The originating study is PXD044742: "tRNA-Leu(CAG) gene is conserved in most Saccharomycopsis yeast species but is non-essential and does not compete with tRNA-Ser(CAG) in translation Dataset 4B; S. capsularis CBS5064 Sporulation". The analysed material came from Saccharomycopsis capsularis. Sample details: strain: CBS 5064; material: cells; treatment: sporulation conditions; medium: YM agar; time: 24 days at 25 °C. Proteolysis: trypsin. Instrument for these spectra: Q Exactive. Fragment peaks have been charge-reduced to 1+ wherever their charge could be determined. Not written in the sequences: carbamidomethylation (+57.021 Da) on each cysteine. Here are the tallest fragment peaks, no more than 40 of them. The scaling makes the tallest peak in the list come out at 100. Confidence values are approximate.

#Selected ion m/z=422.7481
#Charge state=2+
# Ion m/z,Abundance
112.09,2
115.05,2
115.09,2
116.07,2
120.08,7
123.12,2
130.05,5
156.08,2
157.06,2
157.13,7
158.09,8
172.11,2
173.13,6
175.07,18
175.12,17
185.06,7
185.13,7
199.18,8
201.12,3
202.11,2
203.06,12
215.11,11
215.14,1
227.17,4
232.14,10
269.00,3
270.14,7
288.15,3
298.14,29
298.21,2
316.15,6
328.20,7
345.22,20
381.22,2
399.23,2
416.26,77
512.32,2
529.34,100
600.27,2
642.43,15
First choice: DSILALGR (99%)
Theoretical neutral mass: 843.4814 Da; Precursor error: +0.3 ppm; Share of listed intensity explained: 90%; Bond coverage: 6 of 7; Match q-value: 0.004; Order not fixed by the main ion series: D1-S2
Fragment matches: 175.12 y1, 232.14 y2, 345.22 y3, 416.26 y4, 529.34 y5, 642.43 y6, 203.06 b2, 316.15 b3, 158.09 y1-17, 215.11 y2-17, 328.20 y3-17, 399.23 y4-17, 512.32 y5-17, 185.06 b2-18, 298.14 b3-18, 175.07 a2, 288.15 a3, 157.13 LA-28 internal, 173.13 SI-28 internal, 185.13 LA internal, 199.18 IL-28 internal, 201.12 SI internal, 227.17 IL internal, 298.21 ILA internal, 112.09 imm R-17